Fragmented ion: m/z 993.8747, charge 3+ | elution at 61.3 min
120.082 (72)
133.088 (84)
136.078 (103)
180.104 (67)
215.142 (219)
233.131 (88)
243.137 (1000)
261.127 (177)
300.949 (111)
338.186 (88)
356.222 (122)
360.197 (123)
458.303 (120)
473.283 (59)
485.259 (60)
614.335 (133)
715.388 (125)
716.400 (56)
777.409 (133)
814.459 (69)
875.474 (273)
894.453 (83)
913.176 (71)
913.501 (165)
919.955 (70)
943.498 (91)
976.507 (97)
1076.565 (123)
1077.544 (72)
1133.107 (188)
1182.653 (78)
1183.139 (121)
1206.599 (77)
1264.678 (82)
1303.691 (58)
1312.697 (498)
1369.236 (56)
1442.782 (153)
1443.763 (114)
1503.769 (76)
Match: IEIPYVLSILGHHSLTGGDTVGTTELEK
Confidence: 90%
Calculated mass: 2978.5601 Da
Precursor mass error: +14.2 ppm
Share of listed intensity explained: 60%
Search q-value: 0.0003
Observed mass: 2978.602 Da
Interpreted peaks:
136.078: immonium Y
215.142: a_2
233.131: internal PY-CO
243.137: b_2
261.127: internal PY
338.186: internal HSL
356.222: b_3
360.197: internal PYV
473.283: internal IPYV
777.409: y_7
919.955: y_18 2+
976.507: y_19 2+
1076.565: y_21 2+
1133.107: y_22 2+
1182.653: y_23 2+
1206.599: y_12
1303.691: y_25-H2O 2+
1312.697: y_25 2+
1369.236: y_26 2+

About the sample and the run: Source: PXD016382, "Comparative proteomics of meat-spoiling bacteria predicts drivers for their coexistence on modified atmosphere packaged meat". The sample: material: bacterial cells; medium: meat simulation medium; time: exponential growth phase. Digested with trypsin. The instrument was Q Exactive HF-X, and the fragmentation method was HCD.